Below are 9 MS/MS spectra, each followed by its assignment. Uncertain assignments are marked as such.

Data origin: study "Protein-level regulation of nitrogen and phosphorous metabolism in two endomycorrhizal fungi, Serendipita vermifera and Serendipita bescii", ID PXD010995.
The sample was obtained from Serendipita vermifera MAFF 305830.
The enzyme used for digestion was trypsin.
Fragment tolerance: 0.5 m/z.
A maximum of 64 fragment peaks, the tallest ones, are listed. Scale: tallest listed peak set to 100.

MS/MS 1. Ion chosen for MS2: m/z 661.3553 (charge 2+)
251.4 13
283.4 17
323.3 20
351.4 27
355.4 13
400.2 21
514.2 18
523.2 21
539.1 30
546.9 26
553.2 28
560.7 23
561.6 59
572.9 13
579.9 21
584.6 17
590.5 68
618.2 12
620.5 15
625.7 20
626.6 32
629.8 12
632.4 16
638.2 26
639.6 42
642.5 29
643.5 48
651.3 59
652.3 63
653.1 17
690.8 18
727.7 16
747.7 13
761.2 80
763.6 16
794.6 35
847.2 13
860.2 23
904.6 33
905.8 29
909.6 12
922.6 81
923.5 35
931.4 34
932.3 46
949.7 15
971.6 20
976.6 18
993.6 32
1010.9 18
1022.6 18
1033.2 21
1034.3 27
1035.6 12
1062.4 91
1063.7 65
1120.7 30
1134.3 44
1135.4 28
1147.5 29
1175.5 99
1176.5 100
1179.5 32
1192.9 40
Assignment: not identified

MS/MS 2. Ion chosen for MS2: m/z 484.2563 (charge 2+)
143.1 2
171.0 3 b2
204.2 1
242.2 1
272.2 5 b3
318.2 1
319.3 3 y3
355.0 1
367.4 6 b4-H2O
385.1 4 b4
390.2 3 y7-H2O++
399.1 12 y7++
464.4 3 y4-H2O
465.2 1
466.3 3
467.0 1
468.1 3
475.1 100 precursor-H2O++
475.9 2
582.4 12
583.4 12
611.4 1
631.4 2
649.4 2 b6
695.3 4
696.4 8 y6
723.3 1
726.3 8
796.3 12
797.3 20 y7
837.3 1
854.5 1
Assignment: GITITYN(deam)GK (almost certain, 98%)
Organism: Serendipita vermifera
Order not shown by the fragments: G1-I2, T5-Y6, N7-K9

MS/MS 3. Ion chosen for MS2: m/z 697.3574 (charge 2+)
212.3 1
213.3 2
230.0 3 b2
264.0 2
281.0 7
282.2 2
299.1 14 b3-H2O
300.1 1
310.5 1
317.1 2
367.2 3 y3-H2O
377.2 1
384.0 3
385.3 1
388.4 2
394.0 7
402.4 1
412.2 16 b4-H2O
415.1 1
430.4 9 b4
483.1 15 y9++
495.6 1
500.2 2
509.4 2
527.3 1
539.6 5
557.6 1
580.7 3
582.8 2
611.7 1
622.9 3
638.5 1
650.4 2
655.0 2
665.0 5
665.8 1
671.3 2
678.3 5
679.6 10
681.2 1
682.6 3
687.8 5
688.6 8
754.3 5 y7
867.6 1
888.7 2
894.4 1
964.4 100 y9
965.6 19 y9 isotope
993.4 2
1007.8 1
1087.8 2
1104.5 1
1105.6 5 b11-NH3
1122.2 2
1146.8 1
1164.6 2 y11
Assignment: DNSLPLD(-h2o)GTNLPR (more likely than not, 75%) / DNSLPLDGT(-h2o)NLPR (less likely, 15%)
Same sequence; the site is what is uncertain.
Organism: Serendipita vermifera

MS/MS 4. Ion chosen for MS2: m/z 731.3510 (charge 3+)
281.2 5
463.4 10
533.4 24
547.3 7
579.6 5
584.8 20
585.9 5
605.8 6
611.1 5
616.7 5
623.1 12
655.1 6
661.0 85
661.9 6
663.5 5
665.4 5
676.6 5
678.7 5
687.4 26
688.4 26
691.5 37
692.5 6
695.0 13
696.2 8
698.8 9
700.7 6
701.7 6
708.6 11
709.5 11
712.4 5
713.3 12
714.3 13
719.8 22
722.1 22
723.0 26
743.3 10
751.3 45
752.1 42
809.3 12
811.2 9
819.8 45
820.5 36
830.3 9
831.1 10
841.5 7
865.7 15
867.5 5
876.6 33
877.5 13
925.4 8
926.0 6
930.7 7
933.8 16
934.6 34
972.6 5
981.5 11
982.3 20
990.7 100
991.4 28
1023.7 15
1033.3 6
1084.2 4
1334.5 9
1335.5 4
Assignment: none found

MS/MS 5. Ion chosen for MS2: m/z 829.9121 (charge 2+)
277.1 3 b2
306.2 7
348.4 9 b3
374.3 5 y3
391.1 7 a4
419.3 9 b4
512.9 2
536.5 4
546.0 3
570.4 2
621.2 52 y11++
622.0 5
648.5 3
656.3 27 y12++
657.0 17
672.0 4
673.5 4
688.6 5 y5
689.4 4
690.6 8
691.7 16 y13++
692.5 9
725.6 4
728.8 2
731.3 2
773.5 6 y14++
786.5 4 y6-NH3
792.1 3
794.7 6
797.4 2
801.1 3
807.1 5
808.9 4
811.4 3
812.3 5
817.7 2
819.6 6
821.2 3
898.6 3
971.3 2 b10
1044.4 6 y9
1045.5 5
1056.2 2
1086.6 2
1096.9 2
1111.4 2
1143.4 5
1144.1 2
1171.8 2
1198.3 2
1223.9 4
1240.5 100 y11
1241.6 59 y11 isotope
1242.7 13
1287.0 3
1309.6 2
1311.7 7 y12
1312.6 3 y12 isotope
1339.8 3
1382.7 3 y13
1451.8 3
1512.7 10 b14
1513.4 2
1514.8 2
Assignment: LYAAPVD(-h2o)GSDWQQVK (about even, 40%) / LYAAPVDGSD(-h2o)WQQVK (less likely, 25%) / LYAAPVDGS(-h2o)DWQQVK (less likely, 20%)
Same sequence; the site is what is uncertain.
Organism: Serendipita vermifera

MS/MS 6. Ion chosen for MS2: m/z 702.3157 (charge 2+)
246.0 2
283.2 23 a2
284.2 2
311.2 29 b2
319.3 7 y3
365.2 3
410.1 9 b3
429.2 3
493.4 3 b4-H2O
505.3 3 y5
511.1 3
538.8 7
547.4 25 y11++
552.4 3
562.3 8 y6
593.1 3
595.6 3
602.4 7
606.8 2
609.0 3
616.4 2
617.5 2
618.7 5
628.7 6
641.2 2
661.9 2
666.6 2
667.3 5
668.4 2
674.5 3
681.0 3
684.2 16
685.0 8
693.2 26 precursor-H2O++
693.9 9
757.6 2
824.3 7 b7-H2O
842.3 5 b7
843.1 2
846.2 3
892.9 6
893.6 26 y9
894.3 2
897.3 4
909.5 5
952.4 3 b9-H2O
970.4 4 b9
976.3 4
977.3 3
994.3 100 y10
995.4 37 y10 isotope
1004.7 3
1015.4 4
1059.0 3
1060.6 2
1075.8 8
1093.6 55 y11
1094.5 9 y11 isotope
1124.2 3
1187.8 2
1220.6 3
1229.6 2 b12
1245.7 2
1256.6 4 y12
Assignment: FYVTDFS(-h2o)GADGSR (about even, 45%) / FYVTD(-h2o)FSGADGSR (about even, 40%)
Same sequence; the site is what is uncertain.
Organism: Serendipita vermifera

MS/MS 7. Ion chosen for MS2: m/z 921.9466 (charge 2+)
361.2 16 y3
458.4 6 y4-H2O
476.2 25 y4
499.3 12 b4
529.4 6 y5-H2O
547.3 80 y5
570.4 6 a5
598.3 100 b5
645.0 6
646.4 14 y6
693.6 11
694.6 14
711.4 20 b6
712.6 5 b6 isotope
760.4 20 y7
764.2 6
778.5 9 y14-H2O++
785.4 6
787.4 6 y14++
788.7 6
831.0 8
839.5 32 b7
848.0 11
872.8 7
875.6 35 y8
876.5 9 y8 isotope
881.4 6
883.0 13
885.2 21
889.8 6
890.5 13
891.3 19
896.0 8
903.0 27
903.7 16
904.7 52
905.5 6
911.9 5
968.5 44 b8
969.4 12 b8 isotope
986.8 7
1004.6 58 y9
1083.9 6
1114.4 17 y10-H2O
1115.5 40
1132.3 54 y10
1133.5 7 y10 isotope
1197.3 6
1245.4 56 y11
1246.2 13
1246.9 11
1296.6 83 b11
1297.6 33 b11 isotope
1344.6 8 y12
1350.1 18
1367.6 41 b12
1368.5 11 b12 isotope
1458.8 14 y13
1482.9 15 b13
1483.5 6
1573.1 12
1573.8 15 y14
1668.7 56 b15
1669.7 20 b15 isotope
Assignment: (cam)-LVDNVLQEDNVADGER (more likely than not, 75%)

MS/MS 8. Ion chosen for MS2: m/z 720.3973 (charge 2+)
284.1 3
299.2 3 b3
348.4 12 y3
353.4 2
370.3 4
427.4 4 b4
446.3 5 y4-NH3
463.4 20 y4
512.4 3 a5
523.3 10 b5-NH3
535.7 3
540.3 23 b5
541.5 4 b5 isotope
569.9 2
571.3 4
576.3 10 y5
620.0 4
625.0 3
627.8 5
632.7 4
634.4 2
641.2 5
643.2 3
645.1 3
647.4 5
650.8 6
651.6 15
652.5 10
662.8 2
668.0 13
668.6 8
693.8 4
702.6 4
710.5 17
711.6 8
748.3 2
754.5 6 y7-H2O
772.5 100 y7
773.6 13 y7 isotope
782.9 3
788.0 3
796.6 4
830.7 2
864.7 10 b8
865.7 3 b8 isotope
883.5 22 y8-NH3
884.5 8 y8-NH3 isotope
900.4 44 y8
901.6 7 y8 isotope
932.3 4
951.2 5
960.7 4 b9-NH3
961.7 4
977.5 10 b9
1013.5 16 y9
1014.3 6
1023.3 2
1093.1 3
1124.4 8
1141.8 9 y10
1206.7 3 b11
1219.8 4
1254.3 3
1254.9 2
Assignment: (cam)-GALQIQPVLDNSK (more likely than not, 65%)

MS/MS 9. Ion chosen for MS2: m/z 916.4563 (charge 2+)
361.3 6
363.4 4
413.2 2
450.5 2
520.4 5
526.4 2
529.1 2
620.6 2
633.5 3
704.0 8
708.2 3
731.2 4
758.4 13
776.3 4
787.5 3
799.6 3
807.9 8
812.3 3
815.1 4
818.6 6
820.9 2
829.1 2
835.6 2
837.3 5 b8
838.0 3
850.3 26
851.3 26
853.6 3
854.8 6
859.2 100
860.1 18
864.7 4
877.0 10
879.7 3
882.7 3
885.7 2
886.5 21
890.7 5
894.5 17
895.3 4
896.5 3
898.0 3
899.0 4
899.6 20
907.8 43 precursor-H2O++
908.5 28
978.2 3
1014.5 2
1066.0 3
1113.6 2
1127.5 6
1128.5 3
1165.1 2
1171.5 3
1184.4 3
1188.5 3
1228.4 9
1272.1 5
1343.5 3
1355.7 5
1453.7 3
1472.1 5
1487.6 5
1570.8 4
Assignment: DTTLLTGINNFVASMGR with a sodium ion in place of a proton (+21.982 Da) (unlocalised) (less likely, 30%)